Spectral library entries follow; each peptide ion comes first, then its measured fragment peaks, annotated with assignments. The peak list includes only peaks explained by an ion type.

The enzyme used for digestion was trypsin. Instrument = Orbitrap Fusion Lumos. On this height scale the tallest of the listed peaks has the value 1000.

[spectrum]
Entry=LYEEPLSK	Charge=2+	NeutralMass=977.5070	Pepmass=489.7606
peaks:
444.281 | 1000 [y4]
136.076 | 966 [Imm-Y]
249.159 | 823 [a2]
702.365 | 653 [y6]
865.428 | 599 [y7]
129.102 | 371 [y1-H2O]
234.144 | 231 [y2]
684.357 | 223 [y6-H2O]
573.322 | 179 [y5]
147.112 | 153 [y1]
277.154 | 130 [b2]
555.315 | 112 [y5-H2O]
298.176 | 105 [internal PLS]
259.091 | 87 [internal EE]
293.113 | 77 [internal YE]
130.086 | 69 [y1-NH3]
183.149 | 55 [internal PL-CO]
426.270 | 55 [y4-H2O]
216.134 | 55 [y2-H2O]
338.133 | 53 [internal EEP-H2O]
211.144 | 49 [internal PL]
347.229 | 47 [y3]
356.145 | 46 [internal EEP]
241.082 | 39 [internal EE-H2O]
422.156 | 38 [internal YEE]
433.218 | 38 [y7++]
469.228 | 29 [internal EEPL]
519.206 | 27 [internal YEEP]
201.122 | 25 [internal LS]
How sure: secure

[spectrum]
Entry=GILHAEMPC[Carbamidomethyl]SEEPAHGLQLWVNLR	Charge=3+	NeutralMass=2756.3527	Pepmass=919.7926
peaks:
2005.995 | 1000 [y17]
110.071 | 839 [Imm-H]
1098.643 | 659 [y9]
621.333 | 383 [b6]
928.547 | 363 [y7]
752.375 | 328 [b7]
618.359 | 324 [y10++]
421.253 | 321 [b4]
1235.687 | 291 [y10]
209.103 | 280 [internal HA]
492.293 | 267 [b5]
1403.785 | 256 [y12]
393.260 | 246 [a4]
800.477 | 235 [y6]
251.150 | 213 [internal LH]
687.393 | 209 [y5]
143.118 | 201 [a2]
464.295 | 173 [a5]
402.244 | 164 [y3]
1169.560 | 158 [b21-H2O++]
338.143 | 143 [internal HAE]
603.210 | 141 [internal PC[Carbamidomethyl]SEE]
175.119 | 135 [y1]
258.090 | 129 [internal PC[Carbamidomethyl]]
1041.617 | 127 [y8]
946.464 | 125 [y16-NH3++]
474.167 | 124 [internal PC[Carbamidomethyl]SE]
223.155 | 116 [internal LH-CO]
385.221 | 90 [y3-NH3]
102.055 | 62 [Imm-E]
How sure: secure

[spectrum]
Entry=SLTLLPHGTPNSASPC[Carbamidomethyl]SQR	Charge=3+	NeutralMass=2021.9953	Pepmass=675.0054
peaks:
647.291 | 1000 [y5]
173.128 | 790 [a2]
734.322 | 596 [y6]
1495.667 | 528 [y14]
1103.485 | 440 [y10]
1477.653 | 254 [y14-H2O]
1261.557 | 224 [y12]
201.123 | 216 [b2]
1398.610 | 208 [y13]
805.366 | 185 [y7]
302.171 | 161 [b3]
235.119 | 153 [internal PH]
393.186 | 147 [internal PHGT]
911.939 | 133 [y17++]
284.160 | 127 [b3-H2O]
892.388 | 116 [y8]
550.237 | 115 [y4]
397.243 | 107 [b4-H2O]
215.138 | 94 [internal LT]
187.144 | 81 [internal LT-CO]
1804.873 | 81 [y17-H2O]
1380.603 | 77 [y13-H2O]
175.119 | 65 [y1]
1085.471 | 60 [y10-H2O]
630.262 | 56 [y5-NH3]
1244.531 | 52 [y12-NH3]
390.208 | 51 [y3]
804.878 | 43 [y15++]
920.510 | 43 [b9]
207.124 | 40 [internal PH-CO]
212.103 | 36 [internal PN]
1006.428 | 36 [y9]
552.245 | 36 [y10++]
110.071 | 34 [Imm-H]
1243.550 | 34 [y12-H2O]
1204.523 | 34 [y11]
292.141 | 32 [internal PHG]
415.255 | 31 [b4]
299.134 | 30 [internal PNS]
195.088 | 27 [internal HG]
101.071 | 26 [Imm-Q]
796.365 | 24 [y15-NH3++]
159.076 | 23 [internal GT]
296.134 | 23 [internal HGT]
How sure: secure